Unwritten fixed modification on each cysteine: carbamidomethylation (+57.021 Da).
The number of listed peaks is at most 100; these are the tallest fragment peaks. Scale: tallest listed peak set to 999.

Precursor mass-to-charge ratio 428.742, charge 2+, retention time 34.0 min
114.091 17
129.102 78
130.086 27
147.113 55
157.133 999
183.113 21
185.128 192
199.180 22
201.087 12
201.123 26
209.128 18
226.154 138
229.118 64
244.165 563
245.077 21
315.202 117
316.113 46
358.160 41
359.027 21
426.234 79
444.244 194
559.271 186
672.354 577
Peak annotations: y1 147.113, y2 244.165, y3 315.202, y4 444.244, y5 559.271, y6 672.354, b2 185.128, y1-H2O 129.102, y1-NH3 130.086, y2-H2O 226.154, y4-H2O 426.234, a2 157.133, internal EA 201.087, internal LD-CO 201.123, internal LD 229.118, internal DE 245.077, internal DEA 316.113, internal LDE 358.160
Call: AILDEAPK
Match probability: 0.99
Mods: none; Monoisotopic mass: 855.4702 Da; Matched intensity: 97%; Cleavages seen: 6 of 7; Protein: Splicing factor YJU2 (YJU2, Q9BW85); Protein positions: 232-239; Taxon: Homo sapiens; Neutral mass: 855.469 Da

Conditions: The sample was obtained from Homo sapiens. The fragmentation method was HCD.